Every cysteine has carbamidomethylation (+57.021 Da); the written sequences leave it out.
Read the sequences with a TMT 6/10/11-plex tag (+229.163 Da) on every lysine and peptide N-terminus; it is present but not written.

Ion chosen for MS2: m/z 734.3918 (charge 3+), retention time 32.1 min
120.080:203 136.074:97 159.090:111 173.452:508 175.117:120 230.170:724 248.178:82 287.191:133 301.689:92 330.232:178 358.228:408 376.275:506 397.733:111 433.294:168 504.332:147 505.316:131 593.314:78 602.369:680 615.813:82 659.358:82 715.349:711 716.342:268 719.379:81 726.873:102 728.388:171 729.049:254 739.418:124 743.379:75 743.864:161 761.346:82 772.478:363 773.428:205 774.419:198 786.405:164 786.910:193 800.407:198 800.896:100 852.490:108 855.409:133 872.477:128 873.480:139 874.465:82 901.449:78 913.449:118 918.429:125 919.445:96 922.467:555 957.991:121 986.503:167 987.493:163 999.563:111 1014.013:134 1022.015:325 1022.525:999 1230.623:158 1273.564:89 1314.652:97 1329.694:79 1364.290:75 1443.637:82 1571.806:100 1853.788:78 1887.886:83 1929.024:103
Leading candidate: GAPFGNVVSFSDGLPEK with a sodium ion in place of a proton (+21.982 Da); the site is not settled - 90%
Fragment assignments:
imm(F)	120.080
cleaved tag	230.170
b1	287.191
y3(2+)	301.689
a2	330.232
b2	358.228
y1	376.275
y2	505.316
y3	602.369
y9(2+)	615.813
b5	659.358
prec-H2O(3+)	728.388
y5	772.478
b6	773.428
y13(2+)	800.407
b7	872.477
b7 13C	873.480
y15(2+)	922.467
y16(2+)	957.991
y9	1230.623
y10	1329.694

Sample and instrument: Source species: Arabidopsis thaliana. Sample conditions: material: seedling. Proteolysis was carried out with trypsin. Instrument: Q Exactive; fragmentation: HCD.